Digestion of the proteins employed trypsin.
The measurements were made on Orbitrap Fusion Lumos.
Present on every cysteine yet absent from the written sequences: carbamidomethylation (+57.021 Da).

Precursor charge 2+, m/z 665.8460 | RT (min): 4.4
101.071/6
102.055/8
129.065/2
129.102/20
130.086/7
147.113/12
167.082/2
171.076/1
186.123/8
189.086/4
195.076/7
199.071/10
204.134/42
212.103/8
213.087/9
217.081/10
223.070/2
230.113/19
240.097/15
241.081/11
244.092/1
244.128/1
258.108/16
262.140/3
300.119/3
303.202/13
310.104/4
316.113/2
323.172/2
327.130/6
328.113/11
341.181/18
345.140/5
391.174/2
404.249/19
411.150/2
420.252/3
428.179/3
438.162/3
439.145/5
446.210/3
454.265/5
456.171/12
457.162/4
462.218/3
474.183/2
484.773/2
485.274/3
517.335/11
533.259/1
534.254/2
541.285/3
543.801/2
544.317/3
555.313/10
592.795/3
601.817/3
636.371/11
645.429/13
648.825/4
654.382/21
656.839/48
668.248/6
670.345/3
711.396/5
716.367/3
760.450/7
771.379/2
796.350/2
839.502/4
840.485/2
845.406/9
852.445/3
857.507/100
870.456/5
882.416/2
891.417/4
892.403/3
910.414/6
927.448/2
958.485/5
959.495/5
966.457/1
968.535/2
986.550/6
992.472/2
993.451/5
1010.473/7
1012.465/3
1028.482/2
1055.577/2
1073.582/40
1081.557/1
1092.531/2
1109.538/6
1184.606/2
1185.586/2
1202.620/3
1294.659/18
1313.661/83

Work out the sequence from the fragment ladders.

Since the precursor at m/z 665.8460 has charge 2+, its neutral mass is 1329.677 Da.

Stepping through the y ions from the C-terminus, beginning from water plus a proton (19.018):
y1 147.113: +128.095 = K
y2 204.134: +57.021 = G
y3 303.202: +99.068 = V
y4 404.249: +101.047 = T
y5 517.335: +113.086 = L/I
y6 645.429: +128.094 = K
y7 760.450: +115.021 = D
y8 857.507: +97.057 = P
y9 986.550: +129.043 = E
y10 1073.582: +87.032 = S
y11 1202.620: +129.038 = E
Going from the last y ion to the whole peptide (MH+): 128.06 = Q

b ladder (N-terminus first), start = proton (1.007):
b2 258.108: +257.101 = maybe A + W, or C(+57.02) + P, or E + Q; order not shown
b3 345.140: +87.032 = S
b4 474.183: +129.043 = E
b ion 927.448: +453.265 = a gap, left open
b ion 1028.482: +101.034 = T
(MH+ - H2O) less the final b ion: 284.19 = maybe K + R; order not shown

The peptide that matches is QESEPDKLTVGK, with a calculated mass of 1329.678 Da. Caveat: nothing in these steps tells L from I.

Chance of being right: 99%
Peak assignments:
101.071: a1
102.055: imm. E
129.102: y1-H2O
130.086: y1-NH3
147.113: y1
186.123: y2-H2O
189.086: int. ES-CO
199.071: int. ES-H2O
204.134: y2
213.087: int. PD
217.081: int. ES
230.113: a2
240.097: b2-H2O
241.081: b2-NH3
244.128: int. DK
258.108: b2
303.202: y3
327.130: b3-H2O
328.113: b3-NH3
341.181: int. PDK
345.140: b3
404.249: y4
420.252: y8-H2O²⁺
454.265: int. PDKL
456.171: b4-H2O
474.183: b4
484.773: y9-H2O²⁺
517.335: y5
555.313: int. PDKLT
592.795: b11²⁺
601.817: y11²⁺
645.429: y6
654.382: int. PDKLTV
656.839: prec-H2O²⁺
668.248: b6-H2O
760.450: y7
796.350: b7-H2O
839.502: y8-H2O
840.485: y8-NH3
857.507: y8
910.414: b8-NH3
927.448: b8
968.535: y9-H2O
986.550: y9
1010.473: b9-H2O
1028.482: b9
1055.577: y10-H2O
1073.582: y10
1109.538: b10-H2O
1184.606: y11-H2O
1202.620: y11